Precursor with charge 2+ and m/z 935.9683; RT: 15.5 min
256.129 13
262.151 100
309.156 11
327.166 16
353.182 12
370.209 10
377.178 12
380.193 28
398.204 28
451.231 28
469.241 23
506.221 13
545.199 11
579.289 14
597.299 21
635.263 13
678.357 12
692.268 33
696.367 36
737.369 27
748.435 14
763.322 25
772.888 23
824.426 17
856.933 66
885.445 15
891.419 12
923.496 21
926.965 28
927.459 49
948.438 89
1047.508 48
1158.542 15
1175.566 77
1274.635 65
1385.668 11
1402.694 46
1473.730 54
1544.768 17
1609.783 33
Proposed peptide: TGPAAAQVQVGKQEEDSR [99%]
Modifications: none
Intensity explained: 94%
Bond coverage: 16 of 17
Protein match: Treacle protein (TCOF1, Q13428)
Neutral mass: 1869.922 Da
Residues whose order the peaks leave open: S17-R18
Annotation: [(256.129, "b3"), (262.151, "y2"), (309.156, "b4-H2O"), (327.166, "b4"), (370.209, "a5"), (377.178, "y3"), (380.193, "b5-H2O"), (398.204, "b5"), (451.231, "b6-H2O"), (469.241, "b6"), (506.221, "y4"), (579.289, "b7-H2O"), (597.299, "b7"), (635.263, "y5"), (678.357, "b8-H2O"), (696.367, "b8"), (737.369, "y13++"), (763.322, "y6"), (772.888, "y14++"), (824.426, "b9"), (856.933, "y16++"), (885.445, "y17++"), (891.419, "y7"), (923.496, "b10"), (926.965, "prec-H2O++"), (927.459, "prec-NH3++"), (948.438, "y8"), (1047.508, "y9"), (1158.542, "y10-NH3"), (1175.566, "y10"), (1274.635, "y11"), (1385.668, "y12-NH3"), (1402.694, "y12"), (1473.730, "y13"), (1544.768, "y14"), (1609.783, "b16")]

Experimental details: In terms of species, the sample is from Homo sapiens. Sample conditions: strain: HEK293T; material: cells; treatment: control immunoprecipitation. The protease here was trypsin. The method of fragmentation was HCD.